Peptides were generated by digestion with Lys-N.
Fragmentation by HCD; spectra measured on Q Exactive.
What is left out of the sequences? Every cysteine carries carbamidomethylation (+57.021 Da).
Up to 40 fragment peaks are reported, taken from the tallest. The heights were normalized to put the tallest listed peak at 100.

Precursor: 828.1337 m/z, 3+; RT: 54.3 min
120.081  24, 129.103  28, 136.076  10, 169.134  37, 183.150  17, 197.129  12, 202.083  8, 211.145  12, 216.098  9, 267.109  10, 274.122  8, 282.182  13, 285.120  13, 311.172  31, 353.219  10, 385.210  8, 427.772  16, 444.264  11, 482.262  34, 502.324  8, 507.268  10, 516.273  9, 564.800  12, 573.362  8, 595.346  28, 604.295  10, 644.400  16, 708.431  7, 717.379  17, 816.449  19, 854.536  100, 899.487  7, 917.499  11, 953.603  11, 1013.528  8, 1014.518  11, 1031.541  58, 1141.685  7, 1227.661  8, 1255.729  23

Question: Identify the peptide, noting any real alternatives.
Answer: KAMICIVTNPVNSTVPIAAEILK [0.99]

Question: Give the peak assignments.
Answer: y4 at 502.324, y5 at 573.362, y6 at 644.400, y8 at 854.536, y8++ at 427.772, y9 at 953.603, y11 at 1141.685, y12 at 1255.729, b4 at 444.264, b5 at 604.295, b6 at 717.379, b7 at 816.449, b8 at 917.499, b9 at 1031.541, b9++ at 516.273, b10++ at 564.800, b11 at 1227.661, y1-H2O at 129.103, b8-H2O at 899.487, b9-H2O at 1013.528, b9-NH3 at 1014.518, b9-H2O++ at 507.268, int. PV-CO at 169.134, int. PI-CO at 183.150, int. PV at 197.129, int. NS at 202.083, int. PI at 211.145, int. TN at 216.098, int. IC at 274.122, int. PIA at 282.182, int. NPV at 311.172, int. PIAA at 353.219, int. STVP at 385.210, int. PIAAE at 482.262, int. PIAAEI at 595.346

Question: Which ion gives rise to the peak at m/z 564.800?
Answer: m/z 564.800 is labelled b10++, which refers to the first 10 residues (KAMICIVTNP), charge 2+.

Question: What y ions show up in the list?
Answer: y4, y5, y6, y8, y9, y11 and y12.